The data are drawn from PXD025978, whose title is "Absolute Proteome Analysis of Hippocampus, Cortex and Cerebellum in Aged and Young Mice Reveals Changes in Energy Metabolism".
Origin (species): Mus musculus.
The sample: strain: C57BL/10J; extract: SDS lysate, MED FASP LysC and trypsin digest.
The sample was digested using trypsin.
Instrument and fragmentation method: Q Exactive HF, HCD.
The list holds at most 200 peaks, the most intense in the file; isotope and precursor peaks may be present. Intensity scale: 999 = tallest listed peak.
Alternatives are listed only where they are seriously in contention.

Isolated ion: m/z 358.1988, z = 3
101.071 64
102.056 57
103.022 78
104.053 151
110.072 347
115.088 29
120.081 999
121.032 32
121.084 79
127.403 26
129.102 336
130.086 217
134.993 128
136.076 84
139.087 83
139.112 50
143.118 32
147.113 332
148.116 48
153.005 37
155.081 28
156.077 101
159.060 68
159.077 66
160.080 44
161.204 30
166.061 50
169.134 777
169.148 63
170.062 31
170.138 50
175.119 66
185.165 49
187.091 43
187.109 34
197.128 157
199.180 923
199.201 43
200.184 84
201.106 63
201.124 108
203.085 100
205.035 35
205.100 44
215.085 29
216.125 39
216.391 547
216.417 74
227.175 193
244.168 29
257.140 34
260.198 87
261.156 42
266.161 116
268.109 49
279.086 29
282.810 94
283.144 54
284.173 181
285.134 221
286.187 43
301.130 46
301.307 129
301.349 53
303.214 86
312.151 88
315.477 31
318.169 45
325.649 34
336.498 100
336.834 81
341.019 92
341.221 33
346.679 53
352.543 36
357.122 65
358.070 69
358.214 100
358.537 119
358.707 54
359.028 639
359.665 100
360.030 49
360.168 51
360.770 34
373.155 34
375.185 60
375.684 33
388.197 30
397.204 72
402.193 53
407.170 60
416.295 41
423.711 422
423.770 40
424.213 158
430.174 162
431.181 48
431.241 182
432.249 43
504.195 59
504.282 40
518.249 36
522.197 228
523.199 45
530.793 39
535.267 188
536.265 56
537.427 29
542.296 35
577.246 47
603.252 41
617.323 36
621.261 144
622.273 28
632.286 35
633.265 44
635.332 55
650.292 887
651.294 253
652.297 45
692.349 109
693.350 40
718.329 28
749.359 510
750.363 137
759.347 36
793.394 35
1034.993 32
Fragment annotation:
y1 +K	147.113
y2 +R	303.214
y4 +CE	535.267
y5 +D	650.292
y5++	325.649
y6 +V	749.359
y6++	375.185
y7++ +P	423.711
y7+++	282.810
b2 +LL	227.175
y1-H2O	129.102
y1-NH3	130.086
y2-NH3	286.187
y5-H2O	632.286
y5-NH3	633.265
a2	199.180
imm. E	102.056
y1 isotope	148.116
a2 isotope	200.184
y7+++ isotope	283.144
y6++ isotope	375.684
y7++ isotope	424.213
y5 isotope	651.294
y5 2nd isotope	652.297
y6 isotope	750.363
Match: LLPVDCERK
Est. probability: 0.99
PTMs: none; Calculated mass: 1071.5747 Da; Error: -0.1 ppm; Share of listed intensity explained: 35%; Cleavages seen: 6 of 8; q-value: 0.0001; Neutral mass: 1071.575 Da; Order taken from the database: C6-E7
Further peaks fit a co-eluting peptide: M[Oxidation]MTGGFFHK [z=3] - b2 279.086, y2 284.173, y3 431.241, y5 635.332, y6 692.349, y7 793.394